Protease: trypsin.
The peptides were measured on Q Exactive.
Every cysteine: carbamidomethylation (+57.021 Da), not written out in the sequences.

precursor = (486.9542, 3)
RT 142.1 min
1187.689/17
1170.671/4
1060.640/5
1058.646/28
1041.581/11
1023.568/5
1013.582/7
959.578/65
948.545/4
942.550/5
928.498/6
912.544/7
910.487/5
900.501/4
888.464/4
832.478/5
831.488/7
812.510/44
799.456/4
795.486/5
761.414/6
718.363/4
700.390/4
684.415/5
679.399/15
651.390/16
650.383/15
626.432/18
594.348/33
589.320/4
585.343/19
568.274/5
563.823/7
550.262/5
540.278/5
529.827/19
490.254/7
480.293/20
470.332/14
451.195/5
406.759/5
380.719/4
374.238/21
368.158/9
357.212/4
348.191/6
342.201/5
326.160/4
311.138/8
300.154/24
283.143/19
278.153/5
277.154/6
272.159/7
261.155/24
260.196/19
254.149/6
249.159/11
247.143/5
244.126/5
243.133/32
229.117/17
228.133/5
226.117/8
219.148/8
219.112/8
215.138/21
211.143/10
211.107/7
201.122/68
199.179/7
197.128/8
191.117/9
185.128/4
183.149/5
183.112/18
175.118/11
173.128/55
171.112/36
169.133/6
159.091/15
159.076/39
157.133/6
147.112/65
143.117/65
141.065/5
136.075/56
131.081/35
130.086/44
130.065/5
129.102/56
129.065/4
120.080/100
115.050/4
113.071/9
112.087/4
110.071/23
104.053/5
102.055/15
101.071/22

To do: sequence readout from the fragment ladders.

The precursor at m/z 486.9542, charge 3+, has a neutral mass of 1457.841 Da.

The y series goes from the C-terminus, and its starting value is water plus a proton (19.018):
y1 147.112: +128.094 = K
y2 260.196: +113.084 = L/I
y4 470.332: +210.136 = a gap that may be L/I + P (this step gives no order)
y5 626.432: +156.100 = R
y6 812.510: +186.078 = W
y7 959.578: +147.068 = F
y8 1058.646: +99.068 = V
y9 1187.689: +129.043 = E
Taking the last y ion from MH+ leaves 271.16 = an open gap

Series: b; read from: N-terminus; start: a proton (1.007):
b2 159.076: +158.069 = a gap that may be A + S, or G + T (this step gives no order)
b3 272.159: +113.083 = L/I

Sequence with mass gaps: <gap 158.069>LEVFWR<gap 210.136>LK. Leu and Ile weigh the same, so both are written L.

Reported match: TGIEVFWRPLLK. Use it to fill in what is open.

Gap 158.069 -> TG (158.069)
Gap 210.136 -> PL (210.137)
The peptide's calculated mass is 1457.839 Da.

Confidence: near certain
Peaks accounted for:
  147.11 y1
  260.20 y2
  470.33 y4
  626.43 y5
  812.51 y6
  406.76 y6²⁺
  959.58 y7
  480.29 y7²⁺
  1058.65 y8
  529.83 y8²⁺
  1187.69 y9
  594.35 y9²⁺
  679.40 y11²⁺
  159.08 b2
  272.16 b3
  129.10 y1-H2O
  130.09 y1-NH3
  795.49 y6-NH3
  942.55 y7-NH3
  1170.67 y9-NH3
  585.34 y9-H2O²⁺
  141.07 b2-H2O
  254.15 b3-H2O
  131.08 a2
  143.12 int GI-CO
  171.11 int GI
  183.15 int PL-CO
  201.12 int EV-CO
  211.11 int EV-H2O
  211.14 int PL
  215.14 int IE-CO
  219.15 int VF-CO
  229.12 int EV
  243.13 int IE
  247.14 int VF
  300.15 int GIE
  342.20 int IEV
  490.25 int FWR
  589.32 int VFWR
  102.06 immonium E
  112.09 immonium R-NH3
  120.08 immonium F
  159.09 immonium W